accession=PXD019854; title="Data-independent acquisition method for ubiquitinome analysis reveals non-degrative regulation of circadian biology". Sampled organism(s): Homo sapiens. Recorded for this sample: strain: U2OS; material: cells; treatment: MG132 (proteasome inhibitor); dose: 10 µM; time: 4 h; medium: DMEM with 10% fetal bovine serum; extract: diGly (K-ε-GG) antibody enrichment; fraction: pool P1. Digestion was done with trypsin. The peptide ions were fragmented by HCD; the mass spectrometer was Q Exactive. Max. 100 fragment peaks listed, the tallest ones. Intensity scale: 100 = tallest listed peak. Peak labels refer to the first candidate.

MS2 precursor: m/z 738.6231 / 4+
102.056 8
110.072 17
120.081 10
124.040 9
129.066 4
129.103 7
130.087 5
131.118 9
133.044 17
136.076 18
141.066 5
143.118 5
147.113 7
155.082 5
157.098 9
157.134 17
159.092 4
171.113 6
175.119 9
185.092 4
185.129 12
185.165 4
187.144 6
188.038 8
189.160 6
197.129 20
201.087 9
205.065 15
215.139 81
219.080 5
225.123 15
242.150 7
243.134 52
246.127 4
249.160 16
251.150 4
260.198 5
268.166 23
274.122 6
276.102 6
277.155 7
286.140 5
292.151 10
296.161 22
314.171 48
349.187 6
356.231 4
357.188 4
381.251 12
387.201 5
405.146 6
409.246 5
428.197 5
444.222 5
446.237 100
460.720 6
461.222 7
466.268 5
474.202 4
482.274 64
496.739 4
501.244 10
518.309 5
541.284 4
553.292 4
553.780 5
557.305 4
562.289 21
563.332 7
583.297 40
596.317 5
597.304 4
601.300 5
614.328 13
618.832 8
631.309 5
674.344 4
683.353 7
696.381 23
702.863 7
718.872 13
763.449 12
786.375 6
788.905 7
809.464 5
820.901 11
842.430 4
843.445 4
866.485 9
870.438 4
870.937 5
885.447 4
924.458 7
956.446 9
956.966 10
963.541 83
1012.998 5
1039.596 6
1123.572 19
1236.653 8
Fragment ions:
ion	m/z
a1	102.056
immonium H	110.072
int VG-CO	129.103
immonium C(cam)	133.044
int LG-CO	143.118
int PG	155.082
int VG	157.098
int LA-CO	157.134
int LG	171.113
y1	175.119
int PS	185.092
int LA	185.129
int AE	201.087
int GM[Oxidation]	205.065
a2	215.139
int M[Oxidation]A	219.080
b2-H2O	225.123
int ALG	242.150
b2	243.134
int LC[Carbamidomethyl]-CO	246.127
int LH	251.150
int PGL	268.166
int LC[Carbamidomethyl]	274.122
int GM[Oxidation]A	276.102
int LGD	286.140
y5++	292.151
b3-H2O	296.161
b3	314.171
y3	349.187
int K[GG]L	356.231
int NK[GG]	357.188
int PGLL	381.251
int GM[Oxidation]AE	405.146
b4-H2O	409.246
int LC[Carbamidomethyl]PG	428.197
int SNK[GG]	444.222
y4	446.237
b5-H2O	466.268
int AELC[Carbamidomethyl]	474.202
y9++	482.274
int GSNK[GG]	501.244
int PGLLH	518.309
y10-NH3++	553.780
int SNK[GG]L	557.305
y10++	562.289
y5	583.297
y11++	618.832
y12-H2O++	674.344
y12++	683.353
y6	696.381
y13++	718.872
y15-CH4SO++	788.905
y7	809.464
y15++	820.901
y8	866.485
y16++	870.438
y16++ isotope	870.937
y9	963.541
y19++	1012.998
y10	1123.572
y11	1236.653
Match: ELALGSNK[GG]LGDVGM[Oxidation]AELC[Carbamidomethyl]PGLLHPSSR, 0.99
Modifications: a diglycine remnant of ubiquitin on K8, oxidation on M14 and carbamidomethylation on C18; Elemental formula: C124H207N37O42S2; Cleavages seen: 17 of 26; Protein: Ribonuclease inhibitor (RNH1, P13489); Protein positions: 231-257; Stretches of unproven order: E1-L2, L4-K8, L9-D11, G13-M14